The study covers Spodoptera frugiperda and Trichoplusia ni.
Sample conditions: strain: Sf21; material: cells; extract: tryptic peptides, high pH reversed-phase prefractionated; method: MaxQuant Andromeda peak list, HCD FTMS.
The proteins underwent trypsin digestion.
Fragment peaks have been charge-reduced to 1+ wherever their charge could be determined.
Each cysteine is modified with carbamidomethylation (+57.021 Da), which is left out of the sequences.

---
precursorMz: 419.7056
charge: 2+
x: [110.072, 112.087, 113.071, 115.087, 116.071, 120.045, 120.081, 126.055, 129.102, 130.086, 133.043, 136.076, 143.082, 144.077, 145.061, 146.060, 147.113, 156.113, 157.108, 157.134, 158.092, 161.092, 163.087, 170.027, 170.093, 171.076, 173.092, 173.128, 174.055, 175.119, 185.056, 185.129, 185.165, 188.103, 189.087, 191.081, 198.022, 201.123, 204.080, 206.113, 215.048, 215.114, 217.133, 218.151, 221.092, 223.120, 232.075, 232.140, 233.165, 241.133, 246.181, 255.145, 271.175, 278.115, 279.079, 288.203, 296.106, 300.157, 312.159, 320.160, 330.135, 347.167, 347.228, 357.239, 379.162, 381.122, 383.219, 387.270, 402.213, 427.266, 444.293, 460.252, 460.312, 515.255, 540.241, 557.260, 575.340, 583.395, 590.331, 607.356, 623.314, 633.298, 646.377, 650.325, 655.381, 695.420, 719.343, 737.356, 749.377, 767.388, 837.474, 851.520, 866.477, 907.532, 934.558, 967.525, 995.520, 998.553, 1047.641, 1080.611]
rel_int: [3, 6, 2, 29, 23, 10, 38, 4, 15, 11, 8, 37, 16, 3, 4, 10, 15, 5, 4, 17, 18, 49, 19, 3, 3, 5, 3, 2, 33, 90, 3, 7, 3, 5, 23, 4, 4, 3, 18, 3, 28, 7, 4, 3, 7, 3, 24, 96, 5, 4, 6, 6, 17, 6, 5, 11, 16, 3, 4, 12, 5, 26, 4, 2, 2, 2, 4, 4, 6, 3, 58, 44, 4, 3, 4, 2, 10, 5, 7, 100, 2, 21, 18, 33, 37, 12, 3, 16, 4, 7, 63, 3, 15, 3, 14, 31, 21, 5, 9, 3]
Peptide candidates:
1. TSW[+3.9949]LDGR, 0.90
Modifications: oxidation to kynurenine on W3
Precursor mass error: -1.7 ppm
Matched intensity: 31%
Cleavages seen: 6 of 6
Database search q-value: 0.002
Order not fixed by the main ion series: none
Matched peaks: 232.140 = y2, 175.119 = y1, 161.092 = a2, 460.252 = y4, 650.325 = y5, 347.167 = y3, 189.087 = b2, 633.298 = y5-NH3, 158.092 = y1-NH3, 737.356 = y6, 215.114 = y2-NH3, 112.087 = imm. R-NH3, 171.076 = b2-H2O, 157.108 = y1-H2O, 719.343 = y6-H2O, 379.162 = b3